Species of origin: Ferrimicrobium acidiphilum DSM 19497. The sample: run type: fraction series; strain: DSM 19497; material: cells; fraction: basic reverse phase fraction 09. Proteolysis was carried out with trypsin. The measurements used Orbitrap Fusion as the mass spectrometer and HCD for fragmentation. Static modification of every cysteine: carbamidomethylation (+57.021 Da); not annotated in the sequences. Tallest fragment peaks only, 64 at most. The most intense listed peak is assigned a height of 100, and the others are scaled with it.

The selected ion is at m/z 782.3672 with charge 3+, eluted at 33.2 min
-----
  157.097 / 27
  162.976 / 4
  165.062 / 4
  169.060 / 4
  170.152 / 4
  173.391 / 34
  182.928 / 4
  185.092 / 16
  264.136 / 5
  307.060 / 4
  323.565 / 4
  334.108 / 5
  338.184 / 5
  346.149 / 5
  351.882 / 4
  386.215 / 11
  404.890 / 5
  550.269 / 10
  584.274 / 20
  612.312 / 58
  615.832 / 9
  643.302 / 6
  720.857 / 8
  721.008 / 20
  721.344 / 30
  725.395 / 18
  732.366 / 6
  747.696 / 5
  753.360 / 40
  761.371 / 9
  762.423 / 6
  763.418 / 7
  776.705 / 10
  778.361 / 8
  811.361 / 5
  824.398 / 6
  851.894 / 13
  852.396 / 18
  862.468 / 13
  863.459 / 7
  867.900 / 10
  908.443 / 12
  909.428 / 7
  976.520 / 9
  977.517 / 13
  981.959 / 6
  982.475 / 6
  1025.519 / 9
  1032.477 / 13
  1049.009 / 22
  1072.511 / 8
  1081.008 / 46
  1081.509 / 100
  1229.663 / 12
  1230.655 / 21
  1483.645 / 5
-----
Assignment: SPPTM[Oxidation]IFDSNDVYHLPEPNR
Estimated probability: 99%
Modified residues: oxidation on M5; Elemental formula: C103H153N27O34S; Calculated monoisotopic mass: 2344.0794 Da; Precursor mass error: +0.2 ppm; Source protein: Glucose-6-phosphate 1-dehydrogenase (zwf1, A0A0D8FXE6); Protein positions: 329-348; Neutral mass: 2344.080 Da
Annotation:
157.097: a2
185.092: b2
264.136: b3-H2O
386.215: y3
612.312: y5
720.857: y12²⁺
721.008: y18³⁺
721.344: y18³⁺+i
725.395: y6
753.360: y19³⁺
778.361: y13²⁺
851.894: y14²⁺
852.396: y14²⁺+i
908.443: y15²⁺
981.959: y16²⁺
1025.519: y8
1032.477: y17²⁺
1049.009: y18-CH4SO²⁺
1081.008: y18²⁺
1081.509: y18²⁺+i
1483.645: b13